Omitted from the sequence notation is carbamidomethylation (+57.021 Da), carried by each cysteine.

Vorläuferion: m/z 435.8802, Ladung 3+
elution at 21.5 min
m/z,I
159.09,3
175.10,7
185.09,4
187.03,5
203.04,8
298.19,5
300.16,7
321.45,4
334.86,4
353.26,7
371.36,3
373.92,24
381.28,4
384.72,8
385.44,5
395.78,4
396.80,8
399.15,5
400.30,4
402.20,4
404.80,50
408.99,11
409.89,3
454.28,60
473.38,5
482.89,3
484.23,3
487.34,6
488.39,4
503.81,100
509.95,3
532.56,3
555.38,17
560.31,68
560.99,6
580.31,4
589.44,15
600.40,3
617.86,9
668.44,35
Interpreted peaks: 159.09 -> a2; 175.10 -> y1; 187.03 -> b2; 300.16 -> b3; 353.26 -> y6 2+; 373.92 -> y10 3+; 381.28 -> b4-H2O; 396.80 -> y7 2+; 399.15 -> b4; 408.99 -> b8 2+; 454.28 -> y8 2+; 503.81 -> y9 2+; 560.31 -> y10 2+; 617.86 -> y11 2+
Putative peptide: ADIVDSDTAKDR 99%
Modified residues: none
Elemental formula: C52H88N16O23
Calculated mass: 1304.6208 Da
Error: -1.6 ppm
Share of listed intensity explained: 60%
Backbone bonds with an ion: 8 of 11
Order not fixed by the main ion series: D7-T8, A9-D11

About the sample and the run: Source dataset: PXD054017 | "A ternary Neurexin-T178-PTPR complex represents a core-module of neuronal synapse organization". Species in the dataset: Mus musculus and Rattus norvegicus. Sample conditions: material: brain membrane fraction; genotype: NRX3 knockout; treatment: affinity purification with anti-NRX3; method: Orbitrap Elite, CID top10. The protease used was trypsin. How were the ions fragmented? By CID. Fragment tolerance: 0.5 m/z.